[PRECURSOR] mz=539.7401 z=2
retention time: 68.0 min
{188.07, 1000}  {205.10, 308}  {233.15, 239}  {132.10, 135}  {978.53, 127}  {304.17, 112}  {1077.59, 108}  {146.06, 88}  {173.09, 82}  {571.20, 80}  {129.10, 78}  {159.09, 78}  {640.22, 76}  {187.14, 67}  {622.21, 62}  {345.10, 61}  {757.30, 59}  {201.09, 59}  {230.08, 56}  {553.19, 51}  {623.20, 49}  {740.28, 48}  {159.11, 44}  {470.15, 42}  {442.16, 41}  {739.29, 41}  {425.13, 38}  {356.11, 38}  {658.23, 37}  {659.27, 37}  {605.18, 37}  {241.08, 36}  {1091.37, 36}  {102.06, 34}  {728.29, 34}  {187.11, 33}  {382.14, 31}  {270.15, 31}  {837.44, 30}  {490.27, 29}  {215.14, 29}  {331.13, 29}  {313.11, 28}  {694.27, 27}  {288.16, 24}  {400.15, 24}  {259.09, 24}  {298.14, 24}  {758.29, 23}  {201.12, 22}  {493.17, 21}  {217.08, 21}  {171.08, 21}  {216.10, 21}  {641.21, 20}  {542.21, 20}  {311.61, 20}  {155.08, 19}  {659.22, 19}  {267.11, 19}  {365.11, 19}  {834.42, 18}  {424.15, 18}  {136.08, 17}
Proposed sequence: EEDNTSVVW
Conf.: 0.99
Mods: none; Chemical formula: C46H67N11O19; Calculated mass: 1077.4615 Da; Mass error: +3.9 ppm; Stretches of unproven order: D3-T5, S6-V7
Ions assigned: 102.06 a1, 159.09 Imm-W, 205.10 y1, 241.08 b2-H2O, 259.09 b2, 270.15 internal TSV-H2O, 288.16 internal TSV, 304.17 y2, 313.11 internal DNT-H2O, 331.13 internal DNT, 356.11 b3-H2O, 470.15 b4-H2O, 490.27 y4, 571.20 b5-H2O, 658.23 b6-H2O, 659.22 b6-NH3, 757.30 b7-H2O, 758.29 b7-NH3

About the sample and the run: The material is from Homo sapiens. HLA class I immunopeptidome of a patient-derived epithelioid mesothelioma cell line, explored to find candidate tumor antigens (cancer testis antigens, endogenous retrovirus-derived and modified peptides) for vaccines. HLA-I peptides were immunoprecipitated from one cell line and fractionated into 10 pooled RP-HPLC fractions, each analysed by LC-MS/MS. The spectra come from peptides that were not subjected to protease digestion. The peptides were measured on Orbitrap Fusion.